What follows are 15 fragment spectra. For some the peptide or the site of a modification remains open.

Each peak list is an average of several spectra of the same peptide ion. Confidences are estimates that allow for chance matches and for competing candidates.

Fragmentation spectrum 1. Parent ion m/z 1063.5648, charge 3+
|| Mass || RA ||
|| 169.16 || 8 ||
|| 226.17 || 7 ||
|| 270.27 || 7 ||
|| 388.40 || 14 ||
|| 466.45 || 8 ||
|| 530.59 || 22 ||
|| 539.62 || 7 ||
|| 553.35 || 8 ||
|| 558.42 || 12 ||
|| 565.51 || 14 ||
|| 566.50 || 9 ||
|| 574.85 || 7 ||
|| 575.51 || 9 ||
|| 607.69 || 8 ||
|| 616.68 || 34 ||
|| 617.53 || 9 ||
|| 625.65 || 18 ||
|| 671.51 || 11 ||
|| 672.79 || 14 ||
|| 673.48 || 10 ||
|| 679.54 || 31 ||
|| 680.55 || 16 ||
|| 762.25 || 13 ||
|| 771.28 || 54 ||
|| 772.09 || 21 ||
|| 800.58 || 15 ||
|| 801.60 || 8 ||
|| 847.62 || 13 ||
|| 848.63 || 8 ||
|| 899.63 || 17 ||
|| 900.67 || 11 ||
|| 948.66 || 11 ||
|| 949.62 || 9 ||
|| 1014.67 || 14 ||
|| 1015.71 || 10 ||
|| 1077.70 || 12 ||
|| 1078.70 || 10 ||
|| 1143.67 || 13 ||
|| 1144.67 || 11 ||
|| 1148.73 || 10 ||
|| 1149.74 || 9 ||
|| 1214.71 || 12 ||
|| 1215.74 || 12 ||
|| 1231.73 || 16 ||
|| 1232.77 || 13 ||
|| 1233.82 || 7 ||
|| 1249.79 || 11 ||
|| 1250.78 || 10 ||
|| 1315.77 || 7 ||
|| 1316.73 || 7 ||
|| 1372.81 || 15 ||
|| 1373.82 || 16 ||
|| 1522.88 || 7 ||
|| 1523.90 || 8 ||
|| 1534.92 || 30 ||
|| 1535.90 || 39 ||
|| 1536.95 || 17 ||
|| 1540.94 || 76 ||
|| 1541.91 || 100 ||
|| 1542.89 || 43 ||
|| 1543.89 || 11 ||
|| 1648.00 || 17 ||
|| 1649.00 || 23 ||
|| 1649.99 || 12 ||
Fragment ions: 270.27 [b2] | 388.40 [y4] | 466.45 [b4] | 558.42 [y6] | 565.51 [b5] | 575.51 [b11++] | 671.51 [y7] | 762.25 [y16-H2O++] | 771.28 [y16++] | 800.58 [y8] | 801.60 [y8 M+1] | 848.63 [b8] | 899.63 [y9] | 900.67 [y9 M+1] | 1014.67 [y10] | 1015.71 [y10 M+1] | 1143.67 [y11] | 1144.67 [y11 M+1] | 1214.71 [y12] | 1315.77 [y13] | 1316.73 [y13 M+1] | 1372.81 [y14] | 1373.82 [y14 M+1] | 1522.88 [y16-H2O] | 1523.90 [y16-NH3] | 1535.90 [b15] | 1536.95 [b15 M+1] | 1540.94 [y16] | 1649.00 [b16] | 1649.99 [b16 M+1]
Top hit: RLPVVN[Deamidated]PATEATIGDIPAGTAEDVEIAVAAAR - 0.99
Mods: deamidation on N6; Cleavages seen: 17 of 31

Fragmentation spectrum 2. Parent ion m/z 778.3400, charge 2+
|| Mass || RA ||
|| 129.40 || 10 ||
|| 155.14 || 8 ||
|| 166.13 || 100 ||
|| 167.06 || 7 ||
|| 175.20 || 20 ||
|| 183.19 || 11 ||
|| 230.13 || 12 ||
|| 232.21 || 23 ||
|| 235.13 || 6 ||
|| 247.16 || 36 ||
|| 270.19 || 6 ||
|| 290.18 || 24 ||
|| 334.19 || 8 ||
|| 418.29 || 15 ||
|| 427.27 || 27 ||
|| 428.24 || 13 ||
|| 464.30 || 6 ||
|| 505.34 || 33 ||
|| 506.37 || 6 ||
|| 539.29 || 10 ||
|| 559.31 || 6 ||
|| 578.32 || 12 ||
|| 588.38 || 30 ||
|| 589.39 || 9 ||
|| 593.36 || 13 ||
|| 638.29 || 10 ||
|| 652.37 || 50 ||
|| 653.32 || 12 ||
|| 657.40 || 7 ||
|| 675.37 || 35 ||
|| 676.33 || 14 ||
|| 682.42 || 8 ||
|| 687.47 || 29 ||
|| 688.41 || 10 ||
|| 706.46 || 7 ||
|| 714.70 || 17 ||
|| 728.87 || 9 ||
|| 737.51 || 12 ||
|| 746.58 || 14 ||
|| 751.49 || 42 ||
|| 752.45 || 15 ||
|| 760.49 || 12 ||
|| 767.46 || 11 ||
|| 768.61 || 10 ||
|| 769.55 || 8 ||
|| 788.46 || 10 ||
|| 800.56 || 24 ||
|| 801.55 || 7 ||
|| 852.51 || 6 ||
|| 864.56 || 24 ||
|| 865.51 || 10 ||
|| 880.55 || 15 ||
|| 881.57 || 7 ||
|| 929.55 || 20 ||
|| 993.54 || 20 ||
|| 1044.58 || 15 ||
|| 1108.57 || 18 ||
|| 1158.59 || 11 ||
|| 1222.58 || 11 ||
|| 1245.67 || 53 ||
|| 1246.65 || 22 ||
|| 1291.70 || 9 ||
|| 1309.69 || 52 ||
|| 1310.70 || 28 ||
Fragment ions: 175.20 [y1] | 232.21 [y2] | 247.16 [b2] | 334.19 [b3] | 418.29 [y4] | 505.34 [y5] | 506.37 [y5 M+1] | 652.37 [y6] | 653.32 [y6 M+1] | 675.37 [b6-NH3] | 676.33 [b6-NH3 M+1] | 728.87 [y13++] | 751.49 [y7] | 752.45 [y7 M+1] | 788.46 [b7-NH3] | 864.56 [y8] | 865.51 [y8 M+1] | 993.54 [y9] | 1108.57 [y10] | 1222.58 [y11] | 1309.69 [y12] | 1310.70 [y12 M+1]
Top hit: VM[Oxidation]SNDELVM[Oxidation]SGEGR - 0.99
Mods: oxidation on M2 and oxidation on M9; Cleavages seen: 12 of 13

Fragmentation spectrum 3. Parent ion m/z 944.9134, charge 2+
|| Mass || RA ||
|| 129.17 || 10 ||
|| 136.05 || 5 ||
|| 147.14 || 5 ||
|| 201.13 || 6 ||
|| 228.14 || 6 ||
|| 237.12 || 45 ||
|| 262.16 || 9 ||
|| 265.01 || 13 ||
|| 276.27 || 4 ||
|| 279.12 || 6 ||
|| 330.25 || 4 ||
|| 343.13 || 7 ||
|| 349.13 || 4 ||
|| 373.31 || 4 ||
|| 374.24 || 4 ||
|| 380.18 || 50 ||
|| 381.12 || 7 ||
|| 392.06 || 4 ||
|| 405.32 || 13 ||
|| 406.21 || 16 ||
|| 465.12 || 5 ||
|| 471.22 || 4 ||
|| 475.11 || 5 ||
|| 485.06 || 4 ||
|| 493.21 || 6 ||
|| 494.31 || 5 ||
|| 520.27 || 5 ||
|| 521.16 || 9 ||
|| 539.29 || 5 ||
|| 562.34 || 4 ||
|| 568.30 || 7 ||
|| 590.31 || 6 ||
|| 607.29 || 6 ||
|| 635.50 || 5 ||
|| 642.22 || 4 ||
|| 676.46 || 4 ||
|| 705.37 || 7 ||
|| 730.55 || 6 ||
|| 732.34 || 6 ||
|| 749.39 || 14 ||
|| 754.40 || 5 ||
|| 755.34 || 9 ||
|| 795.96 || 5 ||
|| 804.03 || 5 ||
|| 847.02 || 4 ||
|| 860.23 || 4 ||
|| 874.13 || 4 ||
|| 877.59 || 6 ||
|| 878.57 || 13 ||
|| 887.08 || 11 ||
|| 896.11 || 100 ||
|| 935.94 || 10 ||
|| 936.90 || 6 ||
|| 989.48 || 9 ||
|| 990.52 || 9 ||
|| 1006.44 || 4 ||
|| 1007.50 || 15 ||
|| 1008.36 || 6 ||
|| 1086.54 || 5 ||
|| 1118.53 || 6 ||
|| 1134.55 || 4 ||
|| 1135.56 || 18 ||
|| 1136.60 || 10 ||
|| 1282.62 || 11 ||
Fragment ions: 129.17 [y1-H2O] | 136.05 [imm. Y] | 147.14 [y1] | 237.12 [a2] | 262.16 [y2] | 265.01 [b2] | 349.13 [y3] | 380.18 [b3] | 381.12 [b3 M+1] | 406.21 [y4] | 493.21 [b4] | 521.16 [y5] | 568.30 [y10++] | 590.31 [b5-NH3] | 607.29 [b5] | 732.34 [y7-NH3] | 749.39 [y7] | 754.40 [b6] | 755.34 [y13++] | 878.57 [y8] | 935.94 [p-H2O++] | 989.48 [y9-H2O] | 1007.50 [y9] | 1008.36 [y9 M+1] | 1118.53 [y10-NH3] | 1135.56 [y10] | 1136.60 [y10 M+1] | 1282.62 [y11]
Top hit: TYDLNFKEENNDGSN[Deamidated]K - 0.98
Mods: deamidation on N15; Cleavages seen: 13 of 15

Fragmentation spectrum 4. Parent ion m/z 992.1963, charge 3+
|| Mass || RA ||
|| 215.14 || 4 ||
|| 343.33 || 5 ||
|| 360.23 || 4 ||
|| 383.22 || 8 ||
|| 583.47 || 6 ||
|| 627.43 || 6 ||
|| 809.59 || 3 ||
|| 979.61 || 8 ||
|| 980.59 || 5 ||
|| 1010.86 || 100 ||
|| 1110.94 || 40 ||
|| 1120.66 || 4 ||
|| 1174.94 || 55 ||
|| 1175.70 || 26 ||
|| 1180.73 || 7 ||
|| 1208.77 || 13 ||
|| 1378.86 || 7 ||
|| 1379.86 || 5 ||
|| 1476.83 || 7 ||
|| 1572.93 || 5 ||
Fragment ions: 343.33 [y3] | 383.22 [b4-H2O] | 583.47 [y6-H2O] | 627.43 [b6] | 979.61 [y10] | 980.59 [y10 M+1] | 1010.86 [y21++] | 1110.94 [y23++] | 1174.94 [y24++] | 1180.73 [y13] | 1208.77 [b11] | 1378.86 [y15] | 1379.86 [y15 M+1] | 1572.93 [y17]
Top hit: TALDLIQSLPRPPPPPTSGGPPPSGSNPAR - 0.90
Mods: none; Cleavages seen: 9 of 29

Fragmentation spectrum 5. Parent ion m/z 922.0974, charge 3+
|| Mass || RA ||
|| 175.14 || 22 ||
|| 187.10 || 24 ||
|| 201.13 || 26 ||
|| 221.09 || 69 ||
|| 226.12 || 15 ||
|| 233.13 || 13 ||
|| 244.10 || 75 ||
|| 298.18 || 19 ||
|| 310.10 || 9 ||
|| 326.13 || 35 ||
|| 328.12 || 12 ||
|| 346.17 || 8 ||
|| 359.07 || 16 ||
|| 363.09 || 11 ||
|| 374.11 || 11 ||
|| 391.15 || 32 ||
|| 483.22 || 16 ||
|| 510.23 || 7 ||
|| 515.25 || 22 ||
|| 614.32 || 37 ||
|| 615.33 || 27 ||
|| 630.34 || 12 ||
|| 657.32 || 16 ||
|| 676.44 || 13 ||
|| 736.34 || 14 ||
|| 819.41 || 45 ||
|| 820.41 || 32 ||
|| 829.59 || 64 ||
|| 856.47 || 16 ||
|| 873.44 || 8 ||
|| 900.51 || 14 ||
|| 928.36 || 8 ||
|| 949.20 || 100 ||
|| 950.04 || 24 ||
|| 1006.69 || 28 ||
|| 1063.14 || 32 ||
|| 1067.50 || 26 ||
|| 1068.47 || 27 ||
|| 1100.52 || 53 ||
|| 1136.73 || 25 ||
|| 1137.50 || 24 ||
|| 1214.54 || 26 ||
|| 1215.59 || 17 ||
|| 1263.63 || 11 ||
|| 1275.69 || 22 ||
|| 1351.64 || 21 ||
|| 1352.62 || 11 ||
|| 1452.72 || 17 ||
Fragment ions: 175.14 [y1] | 221.09 [a2] | 226.12 [y3++] | 346.17 [b3-H2O] | 676.44 [y11++] | 736.34 [y6] | 949.20 [y16++] | 1006.69 [y17++] | 1063.14 [y18++] | 1067.50 [y9] | 1136.73 [y19++] | 1214.54 [y10] | 1215.59 [y10 M+1] | 1351.64 [y11] | 1352.62 [y11 M+1] | 1452.72 [y12]
Top hit: TFN[Deamidated]EFLDPLAYTHFTTEGEVEFR - 0.99
Mods: deamidation on N3; Cleavages seen: 11 of 22

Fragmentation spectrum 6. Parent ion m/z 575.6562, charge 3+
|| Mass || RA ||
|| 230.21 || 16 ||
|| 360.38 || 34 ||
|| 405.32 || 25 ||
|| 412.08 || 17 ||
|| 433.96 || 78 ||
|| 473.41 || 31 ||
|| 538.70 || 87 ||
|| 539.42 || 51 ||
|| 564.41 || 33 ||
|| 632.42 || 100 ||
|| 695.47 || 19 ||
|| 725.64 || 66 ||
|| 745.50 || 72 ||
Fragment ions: 405.32 [y3] | 433.96 [b7++] | 632.42 [y5] | 725.64 [b12++] | 745.50 [y6]
Top hit: RIIKPEENLINEEK - 0.90
Mods: none; Cleavages seen: 5 of 13

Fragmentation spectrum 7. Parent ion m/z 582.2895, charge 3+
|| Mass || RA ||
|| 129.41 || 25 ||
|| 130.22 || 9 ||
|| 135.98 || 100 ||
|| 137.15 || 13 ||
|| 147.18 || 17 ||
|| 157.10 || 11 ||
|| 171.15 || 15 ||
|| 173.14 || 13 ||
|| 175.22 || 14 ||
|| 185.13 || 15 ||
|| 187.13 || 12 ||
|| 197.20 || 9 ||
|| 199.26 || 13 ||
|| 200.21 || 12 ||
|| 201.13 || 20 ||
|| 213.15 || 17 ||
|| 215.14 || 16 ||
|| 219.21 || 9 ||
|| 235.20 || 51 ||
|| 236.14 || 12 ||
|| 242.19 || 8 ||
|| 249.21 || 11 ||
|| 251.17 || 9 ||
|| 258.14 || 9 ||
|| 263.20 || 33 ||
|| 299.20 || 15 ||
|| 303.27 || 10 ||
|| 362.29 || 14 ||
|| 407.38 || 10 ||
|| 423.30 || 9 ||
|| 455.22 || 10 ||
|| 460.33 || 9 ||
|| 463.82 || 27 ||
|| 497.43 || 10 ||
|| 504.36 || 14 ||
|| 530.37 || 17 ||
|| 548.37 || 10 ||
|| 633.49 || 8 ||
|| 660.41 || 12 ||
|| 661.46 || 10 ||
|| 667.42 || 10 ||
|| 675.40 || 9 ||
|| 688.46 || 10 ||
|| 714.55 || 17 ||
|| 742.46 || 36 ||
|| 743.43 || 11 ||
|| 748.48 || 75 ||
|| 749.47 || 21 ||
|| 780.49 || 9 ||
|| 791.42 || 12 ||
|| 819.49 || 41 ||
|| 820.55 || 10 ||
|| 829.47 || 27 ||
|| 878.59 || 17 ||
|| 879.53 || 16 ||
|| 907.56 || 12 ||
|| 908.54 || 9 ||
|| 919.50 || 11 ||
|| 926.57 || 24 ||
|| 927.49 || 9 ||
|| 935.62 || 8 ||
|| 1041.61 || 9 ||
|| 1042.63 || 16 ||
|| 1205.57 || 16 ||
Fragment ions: 135.98 [imm. Y] | 147.18 [y1] | 173.14 [a2] | 201.13 [b2] | 423.30 [y3] | 463.82 [y7++] | 504.36 [b4] | 633.49 [b5] | 714.55 [y5] | 748.48 [b6] | 749.47 [b6 M+1] | 819.49 [b7] | 820.55 [b7 M+1] | 829.47 [y6] | 926.57 [y7] | 927.49 [y7 M+1]
Top hit: SLRFEDAPDYQYLK - 0.99
Mods: none; Cleavages seen: 9 of 13

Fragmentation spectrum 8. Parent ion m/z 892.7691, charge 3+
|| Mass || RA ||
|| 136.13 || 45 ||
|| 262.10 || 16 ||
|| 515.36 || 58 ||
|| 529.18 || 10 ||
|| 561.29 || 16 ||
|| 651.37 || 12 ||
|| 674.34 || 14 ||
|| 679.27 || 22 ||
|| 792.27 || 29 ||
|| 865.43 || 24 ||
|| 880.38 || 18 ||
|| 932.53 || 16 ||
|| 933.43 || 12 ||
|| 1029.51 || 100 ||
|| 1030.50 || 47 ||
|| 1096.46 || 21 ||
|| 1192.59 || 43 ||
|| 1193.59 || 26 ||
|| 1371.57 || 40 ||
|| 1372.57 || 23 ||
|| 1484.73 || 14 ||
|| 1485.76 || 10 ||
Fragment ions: 136.13 [imm. Y] | 515.36 [y9++] | 561.29 [y5] | 651.37 [a6] | 674.34 [y6] | 679.27 [b6] | 865.43 [b8] | 932.53 [y8] | 933.43 [y8 M+1] | 1029.51 [y9] | 1030.50 [y9 M+1] | 1192.59 [y10] | 1193.59 [y10 M+1] | 1371.57 [b12] | 1372.57 [b12 M+1] | 1484.73 [b13] | 1485.76 [b13 M+1]
Top hit: VHVDDIGETEFEIYPEEITEAIK - 0.90
Mods: none; Cleavages seen: 8 of 22

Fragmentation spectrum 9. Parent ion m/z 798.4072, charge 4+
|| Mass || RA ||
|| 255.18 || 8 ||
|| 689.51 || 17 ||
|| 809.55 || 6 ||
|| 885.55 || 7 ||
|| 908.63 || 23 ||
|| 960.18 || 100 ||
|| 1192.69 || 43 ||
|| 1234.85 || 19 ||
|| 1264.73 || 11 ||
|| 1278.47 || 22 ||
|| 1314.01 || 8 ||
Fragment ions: 255.18 [y2-NH3] | 689.51 [b20+++] | 908.63 [y25+++] | 960.18 [y27+++] | 1234.85 [y22++] | 1278.47 [y23++] | 1314.01 [y24++]
Top hit: TLVPGPASGASYADYVLQHHQDALVAAWPR - 0.60

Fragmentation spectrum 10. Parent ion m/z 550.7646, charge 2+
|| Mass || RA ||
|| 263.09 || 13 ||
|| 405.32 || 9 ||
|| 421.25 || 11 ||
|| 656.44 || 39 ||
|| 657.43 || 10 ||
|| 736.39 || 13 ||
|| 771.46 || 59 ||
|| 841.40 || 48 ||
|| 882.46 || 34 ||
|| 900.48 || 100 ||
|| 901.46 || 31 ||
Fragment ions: 421.25 [b8++] | 656.44 [y6] | 657.43 [y6 M+1] | 771.46 [y7] | 841.40 [b8] | 900.48 [y8] | 901.46 [y8 M+1]
Top hit: SLEDGHSDLK - 0.90
Mods: none; Cleavages seen: 4 of 9

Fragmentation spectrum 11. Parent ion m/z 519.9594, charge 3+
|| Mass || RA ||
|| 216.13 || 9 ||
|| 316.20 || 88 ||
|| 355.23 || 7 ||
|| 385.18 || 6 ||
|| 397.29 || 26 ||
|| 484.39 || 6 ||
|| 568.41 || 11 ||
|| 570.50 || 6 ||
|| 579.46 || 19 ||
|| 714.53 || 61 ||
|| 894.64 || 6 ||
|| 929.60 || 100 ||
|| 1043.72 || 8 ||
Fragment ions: 397.29 [y3] | 570.50 [y10-H2O++] | 579.46 [y10++] | 714.53 [y6] | 929.60 [y8]
Top hit: SLSIDISQGFILHK - 0.90
Mods: none; Cleavages seen: 4 of 13

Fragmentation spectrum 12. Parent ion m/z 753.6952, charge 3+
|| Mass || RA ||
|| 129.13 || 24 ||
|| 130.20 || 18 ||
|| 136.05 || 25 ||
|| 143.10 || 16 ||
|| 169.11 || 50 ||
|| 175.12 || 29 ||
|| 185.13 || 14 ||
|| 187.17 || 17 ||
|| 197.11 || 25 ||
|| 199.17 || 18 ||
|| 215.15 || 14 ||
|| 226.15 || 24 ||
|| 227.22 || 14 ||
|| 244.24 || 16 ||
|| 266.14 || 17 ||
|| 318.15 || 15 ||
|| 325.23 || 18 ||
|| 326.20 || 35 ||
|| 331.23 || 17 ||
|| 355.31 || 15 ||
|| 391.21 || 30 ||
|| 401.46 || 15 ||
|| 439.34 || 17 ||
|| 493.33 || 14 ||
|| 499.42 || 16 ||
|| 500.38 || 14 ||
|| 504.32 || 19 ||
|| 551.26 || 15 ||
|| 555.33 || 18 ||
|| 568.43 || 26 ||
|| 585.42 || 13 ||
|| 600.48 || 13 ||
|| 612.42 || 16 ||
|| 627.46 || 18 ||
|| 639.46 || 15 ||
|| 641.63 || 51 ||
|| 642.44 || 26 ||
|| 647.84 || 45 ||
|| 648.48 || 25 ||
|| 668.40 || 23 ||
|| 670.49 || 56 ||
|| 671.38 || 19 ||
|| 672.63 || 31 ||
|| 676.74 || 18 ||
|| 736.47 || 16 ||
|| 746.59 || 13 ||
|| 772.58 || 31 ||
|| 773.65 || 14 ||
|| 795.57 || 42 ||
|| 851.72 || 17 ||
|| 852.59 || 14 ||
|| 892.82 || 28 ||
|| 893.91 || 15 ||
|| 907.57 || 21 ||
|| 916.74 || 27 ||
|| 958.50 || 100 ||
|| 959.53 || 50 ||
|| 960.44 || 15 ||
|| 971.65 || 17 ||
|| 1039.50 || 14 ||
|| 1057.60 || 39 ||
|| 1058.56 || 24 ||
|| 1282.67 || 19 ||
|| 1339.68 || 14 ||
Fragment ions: 136.05 [imm. Y] | 175.12 [y1] | 391.21 [y3] | 504.32 [y4] | 641.63 [y5 or y11++] | 670.49 [b7 or y12++] | 772.58 [y6] | 773.65 [y6 M+1] | 795.57 [y14++] | 916.74 [y16++] | 958.50 [y8] | 959.53 [y8 M+1] | 1039.50 [y9-H2O] | 1057.60 [y9] | 1058.56 [y9 M+1] | 1282.67 [y11] | 1339.68 [y12]
Top hit: SGSPVELSYGPQVGEMHISER - 0.99
Mods: none; Cleavages seen: 10 of 20

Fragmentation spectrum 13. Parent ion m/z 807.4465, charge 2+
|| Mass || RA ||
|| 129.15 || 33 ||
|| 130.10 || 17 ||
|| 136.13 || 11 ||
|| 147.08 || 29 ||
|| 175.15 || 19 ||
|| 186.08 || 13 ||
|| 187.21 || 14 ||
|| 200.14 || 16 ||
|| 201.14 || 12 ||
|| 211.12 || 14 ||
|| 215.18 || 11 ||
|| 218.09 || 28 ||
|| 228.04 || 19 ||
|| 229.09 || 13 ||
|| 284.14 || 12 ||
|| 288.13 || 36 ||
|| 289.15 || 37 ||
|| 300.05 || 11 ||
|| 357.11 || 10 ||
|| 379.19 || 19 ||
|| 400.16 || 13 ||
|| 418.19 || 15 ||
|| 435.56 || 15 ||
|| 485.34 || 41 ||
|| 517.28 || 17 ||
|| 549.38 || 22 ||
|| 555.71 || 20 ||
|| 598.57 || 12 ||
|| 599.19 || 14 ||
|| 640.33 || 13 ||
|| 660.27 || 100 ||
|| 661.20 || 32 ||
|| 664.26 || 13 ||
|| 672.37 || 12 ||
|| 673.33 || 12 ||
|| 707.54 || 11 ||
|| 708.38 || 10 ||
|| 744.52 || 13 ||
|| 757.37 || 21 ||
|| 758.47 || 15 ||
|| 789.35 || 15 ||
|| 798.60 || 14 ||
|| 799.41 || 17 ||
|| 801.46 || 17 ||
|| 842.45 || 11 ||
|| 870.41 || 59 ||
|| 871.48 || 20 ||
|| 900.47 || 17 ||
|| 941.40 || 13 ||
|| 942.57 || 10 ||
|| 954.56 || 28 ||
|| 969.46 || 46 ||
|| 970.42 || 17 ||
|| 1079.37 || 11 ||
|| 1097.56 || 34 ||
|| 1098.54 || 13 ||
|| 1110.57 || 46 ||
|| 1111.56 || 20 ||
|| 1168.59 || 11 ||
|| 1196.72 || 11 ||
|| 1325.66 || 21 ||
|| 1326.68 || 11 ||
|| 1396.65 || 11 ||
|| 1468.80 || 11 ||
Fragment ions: 129.15 [a1] | 147.08 [y1] | 200.14 [y2-H2O] | 218.09 [y2] | 289.15 [y3] | 379.19 [b7++] | 400.16 [y4-H2O] | 418.19 [y4] | 485.34 [b9++] | 517.28 [y5] | 549.38 [b10++] | 660.27 [b6] | 661.20 [b6 M+1] | 744.52 [y7] | 757.37 [b7] | 798.60 [p-H2O++] | 842.45 [a8] | 870.41 [b8] | 871.48 [b8 M+1] | 954.56 [y9] | 969.46 [b9] | 970.42 [b9 M+1] | 1097.56 [b10] | 1098.54 [b10 M+1] | 1168.59 [a11] | 1196.72 [b11] | 1325.66 [b12] | 1396.65 [b13]
Top hit: RLTSSDPIVQVEAAK - 0.99
Mods: none; Cleavages seen: 9 of 14

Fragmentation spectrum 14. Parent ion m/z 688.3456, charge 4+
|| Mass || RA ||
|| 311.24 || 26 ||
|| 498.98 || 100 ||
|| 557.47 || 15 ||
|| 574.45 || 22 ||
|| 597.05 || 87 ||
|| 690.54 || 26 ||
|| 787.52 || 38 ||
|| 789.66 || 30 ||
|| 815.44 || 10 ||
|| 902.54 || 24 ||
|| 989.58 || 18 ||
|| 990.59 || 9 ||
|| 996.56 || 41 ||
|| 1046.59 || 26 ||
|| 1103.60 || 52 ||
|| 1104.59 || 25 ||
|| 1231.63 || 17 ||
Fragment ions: 498.98 [b10++] | 574.45 [y5] | 597.05 [b12++] | 787.52 [y8] | 815.44 [b18-H2O++] | 902.54 [y9] | 989.58 [y10] | 990.59 [y10 M+1] | 996.56 [b10] | 1046.59 [y11] | 1103.60 [y12] | 1104.59 [y12 M+1] | 1231.63 [y14]
Top hit: SRPAGHSGVFPVNAAAGAGGSDGGVQLADK - 0.90
Mods: none; Cleavages seen: 9 of 29

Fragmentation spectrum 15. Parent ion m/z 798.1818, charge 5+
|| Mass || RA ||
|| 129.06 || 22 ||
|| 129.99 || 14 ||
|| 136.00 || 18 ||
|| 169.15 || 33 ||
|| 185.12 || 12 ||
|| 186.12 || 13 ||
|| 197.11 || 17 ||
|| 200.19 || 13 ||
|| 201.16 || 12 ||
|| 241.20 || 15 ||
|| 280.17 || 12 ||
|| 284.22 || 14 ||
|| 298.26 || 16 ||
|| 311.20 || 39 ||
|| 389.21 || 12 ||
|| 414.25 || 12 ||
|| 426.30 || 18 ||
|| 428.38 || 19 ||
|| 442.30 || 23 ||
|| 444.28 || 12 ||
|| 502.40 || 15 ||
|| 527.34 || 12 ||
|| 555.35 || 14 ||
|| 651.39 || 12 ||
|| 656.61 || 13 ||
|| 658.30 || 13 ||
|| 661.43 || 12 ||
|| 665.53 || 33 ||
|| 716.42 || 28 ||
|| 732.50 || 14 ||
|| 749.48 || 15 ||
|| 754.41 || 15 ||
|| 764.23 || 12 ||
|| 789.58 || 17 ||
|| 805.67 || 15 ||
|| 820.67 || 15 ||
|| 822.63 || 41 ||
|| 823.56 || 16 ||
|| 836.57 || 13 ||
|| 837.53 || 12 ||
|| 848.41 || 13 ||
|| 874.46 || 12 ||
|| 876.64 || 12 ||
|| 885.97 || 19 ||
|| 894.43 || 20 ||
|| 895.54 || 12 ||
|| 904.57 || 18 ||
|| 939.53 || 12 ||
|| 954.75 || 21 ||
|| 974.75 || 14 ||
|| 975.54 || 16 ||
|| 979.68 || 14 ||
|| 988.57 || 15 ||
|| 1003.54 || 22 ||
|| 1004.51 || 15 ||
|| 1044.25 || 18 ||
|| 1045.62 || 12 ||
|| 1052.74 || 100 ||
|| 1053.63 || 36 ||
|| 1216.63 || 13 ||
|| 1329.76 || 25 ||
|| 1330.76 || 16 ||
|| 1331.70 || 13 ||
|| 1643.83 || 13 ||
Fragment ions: 136.00 [imm. Y] | 169.15 [b3-H2O++] | 241.20 [b2-NH3] | 284.22 [y2] | 414.25 [y3-NH3] | 502.40 [b9++] | 658.30 [b6] | 661.43 [y5] | 665.53 [b12++] | 789.58 [y6] | 820.67 [b15++] | 822.63 [y13++] | 874.46 [b8] | 885.97 [b16++] | 954.75 [y15++] | 975.54 [a9] | 1003.54 [b9] | 1004.51 [b9 M+1] | 1052.74 [y17++] | 1216.63 [b11] | 1329.76 [b12 or y22++] | 1643.83 [y13]
Top hit: TRPVGM[Oxidation]SEEVNLPVNMLPVTYPQSHNYQQDDFHK - 0.90
Mods: oxidation on M6; Cleavages seen: 13 of 33

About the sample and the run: Organism(s): Zea mays. The spectra were recorded with HCD fragmentation. The fragment scans are low resolution (about ±0.5 m/z).